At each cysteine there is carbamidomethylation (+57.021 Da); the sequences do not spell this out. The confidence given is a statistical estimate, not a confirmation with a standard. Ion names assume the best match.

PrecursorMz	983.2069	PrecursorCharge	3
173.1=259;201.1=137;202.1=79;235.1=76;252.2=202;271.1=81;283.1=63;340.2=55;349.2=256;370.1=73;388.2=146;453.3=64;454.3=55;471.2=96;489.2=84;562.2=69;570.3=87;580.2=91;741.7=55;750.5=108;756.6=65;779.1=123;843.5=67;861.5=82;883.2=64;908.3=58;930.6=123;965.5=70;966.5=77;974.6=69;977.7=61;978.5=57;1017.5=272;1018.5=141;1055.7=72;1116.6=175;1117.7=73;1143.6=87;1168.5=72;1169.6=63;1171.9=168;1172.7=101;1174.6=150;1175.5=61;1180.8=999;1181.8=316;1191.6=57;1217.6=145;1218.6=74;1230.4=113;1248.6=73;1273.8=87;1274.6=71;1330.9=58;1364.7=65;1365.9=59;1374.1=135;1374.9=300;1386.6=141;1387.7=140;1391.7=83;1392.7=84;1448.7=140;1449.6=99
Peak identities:
ion	m/z
a2+	173.1
b2+	201.1
y2-NH3+	235.1
y2+	252.2
y3-H2O+	370.1
y3+	388.2
b5-H2O+	471.2
b5+	489.2
b6-H2O+	570.3
y15++	750.5
y7+	756.6
y16++	779.1
y8+	843.5
b9+	908.3
y9+	930.6
y10+	1017.5
y10+ M+1	1018.5
y11+	1116.6
y11+ M+1	1117.7
y24-H2O++	1171.9
b12-NH3+	1174.6
b12-NH3+ M+1	1175.5
y24++	1180.8
b12+	1191.6
y12+	1217.6
y12+ M+1	1218.6
y25++	1230.4
y26++	1273.8
y27++	1330.9
y28++	1374.1
b14+	1391.7
b14+ M+1	1392.7
b15+	1448.7
b15+ M+1	1449.6
Best candidate: TVSNSVPGR[Label:13C(6)15N(4)]PVSSLGPGQTVSSSGPTIK[Label:13C(6)15N(2)]PK[Label:13C(6)15N(2)] [almost certain, 99%]
Mods: a heavy SILAC label on R9, a heavy SILAC label on K28 and a heavy SILAC label on K30 | Formula: C107[13C]18H213N29[15N]8O43 | Calculated monoisotopic mass: 2946.5985 Da | Error: +0.1 ppm | Matched intensity: 62% | Protein match: Protein SPT2 homolog (SPTY2D1, Q68D10) | Precursor neutral mass: 2946.599 Da | Order not shown by the fragments: T1-V2, P7-R9, P10-S12, S13-L14, P16-Q18, G24-I27, P29-K30

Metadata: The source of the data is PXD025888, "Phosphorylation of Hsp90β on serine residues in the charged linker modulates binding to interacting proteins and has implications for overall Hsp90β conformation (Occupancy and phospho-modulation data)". In terms of species, the sample is from Homo sapiens. The spectra were recorded on Orbitrap Fusion. The fragment scans are low resolution (about ±0.5 m/z).